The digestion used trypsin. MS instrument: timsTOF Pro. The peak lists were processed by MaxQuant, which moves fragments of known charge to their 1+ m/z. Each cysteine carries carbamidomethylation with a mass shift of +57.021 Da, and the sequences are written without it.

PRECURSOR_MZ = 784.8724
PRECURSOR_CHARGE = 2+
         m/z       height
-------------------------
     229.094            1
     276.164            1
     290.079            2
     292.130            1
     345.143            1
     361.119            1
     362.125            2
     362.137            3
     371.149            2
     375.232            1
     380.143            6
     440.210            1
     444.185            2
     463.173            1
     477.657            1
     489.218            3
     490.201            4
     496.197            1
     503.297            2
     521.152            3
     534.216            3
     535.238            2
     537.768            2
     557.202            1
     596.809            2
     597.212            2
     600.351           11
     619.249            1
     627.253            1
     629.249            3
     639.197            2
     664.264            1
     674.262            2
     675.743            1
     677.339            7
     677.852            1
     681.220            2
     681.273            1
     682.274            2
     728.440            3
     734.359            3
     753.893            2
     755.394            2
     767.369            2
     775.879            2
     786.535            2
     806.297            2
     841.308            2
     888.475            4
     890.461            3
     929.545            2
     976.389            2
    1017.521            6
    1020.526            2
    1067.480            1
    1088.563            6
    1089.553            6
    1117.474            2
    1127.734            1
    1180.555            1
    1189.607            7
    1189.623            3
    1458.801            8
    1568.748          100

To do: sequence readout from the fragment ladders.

The uncharged mass of the precursor at m/z 784.8724 (2+) is 1567.730 Da.

y ladder from the C-terminus, baseline water + proton = 19.018:
y2 276.164: +257.146 = a gap (could be E + K, or R + T, in either order)
y3 375.232: +99.068 = V
y4 503.297: +128.065 = Q
y5 600.351: +97.054 = P
y6 728.440: +128.089 = K
y7 888.475: +160.035 = C(+57.02)
y8 1017.521: +129.046 = E
y9 1088.563: +71.042 = A
y10 1189.607: +101.044 = T
Going from the last y ion to the whole peptide (MH+): 379.13 = a gap, not read here

Beginning at a proton (1.007), read the b ions from the N-terminus:
b? 380.143: +379.136 = a gap, not read here
b? 681.273: +301.130 = a gap, not read here
b? 841.308: +160.035 = C(+57.02)

Reading, N- to C-terminus: {379.136}TAECKPQV{257.146} (unresolved stretches are given as masses).

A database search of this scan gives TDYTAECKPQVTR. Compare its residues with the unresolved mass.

TDY accounts for the 379.136 gap (calc. 379.138).
TR accounts for the 257.146 gap (calc. 257.149).
Its calculated mass is 1567.730 Da, and the precursor gives 1567.730.

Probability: 0.99
Ion assignments: y2 = 276.164, internal-AEC = 361.119, b3-H2O = 362.137, y3 = 375.232, b3 = 380.143, b4-H2O = 463.173, internal-AECK = 489.218, y4 = 503.297, b5-H2O = 534.216, y5 = 600.351, b6 = 681.273, y6 = 728.440, y12(2+) = 734.359, precursor-H2O(2+) = 775.879, b7 = 841.308, y7 = 888.475, y8 = 1017.521, y9 = 1088.563, y10 = 1189.607, precursor = 1568.748